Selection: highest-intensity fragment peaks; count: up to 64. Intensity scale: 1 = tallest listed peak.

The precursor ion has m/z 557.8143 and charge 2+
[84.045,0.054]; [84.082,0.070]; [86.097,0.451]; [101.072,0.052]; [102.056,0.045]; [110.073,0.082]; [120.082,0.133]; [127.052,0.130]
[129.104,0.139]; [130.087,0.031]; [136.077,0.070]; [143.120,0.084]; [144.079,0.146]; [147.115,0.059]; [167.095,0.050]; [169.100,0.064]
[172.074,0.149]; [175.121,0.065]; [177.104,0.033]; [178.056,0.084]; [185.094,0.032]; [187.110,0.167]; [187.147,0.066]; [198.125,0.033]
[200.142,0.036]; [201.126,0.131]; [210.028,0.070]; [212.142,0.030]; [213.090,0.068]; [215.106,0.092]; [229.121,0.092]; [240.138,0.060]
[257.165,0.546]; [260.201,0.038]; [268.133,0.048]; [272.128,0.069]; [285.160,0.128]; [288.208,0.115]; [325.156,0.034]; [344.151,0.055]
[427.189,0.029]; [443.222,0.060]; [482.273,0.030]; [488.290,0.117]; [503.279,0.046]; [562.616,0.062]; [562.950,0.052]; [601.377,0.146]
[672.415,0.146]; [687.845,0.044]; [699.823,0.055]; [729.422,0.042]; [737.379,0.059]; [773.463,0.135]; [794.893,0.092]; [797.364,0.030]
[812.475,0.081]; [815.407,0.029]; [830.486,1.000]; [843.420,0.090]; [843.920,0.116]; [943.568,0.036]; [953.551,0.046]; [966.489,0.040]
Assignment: [Carbamidomethyl]-NLGTALAELR
Chance of being right: 0.75
Precursor neutral mass: 1113.614 Da
Interpreted peaks:
* 175.121 = y1
* 288.208 = y2
* 488.290 = y4
* 601.377 = y5
* 672.415 = y6
* 773.463 = y7
* 830.486 = y8
* 943.568 = y9
* 172.074 = b1
* 285.160 = b2
* 812.475 = y8-H2O
* 268.133 = b2-NH3
* 325.156 = b3-NH3
* 144.079 = a1
* 257.165 = a2
* 84.045 = imm(E-H2O)
* 86.097 = imm(L/I)
* 102.056 = imm(E)

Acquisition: Sampled organism(s): Mus musculus. Recorded for this sample: material: keratinocytes; genotype: Cre-inducible TurboID-MAP3K1 transgenic. The digestion used trypsin. The instrument was Orbitrap Eclipse, and the fragmentation method was HCD.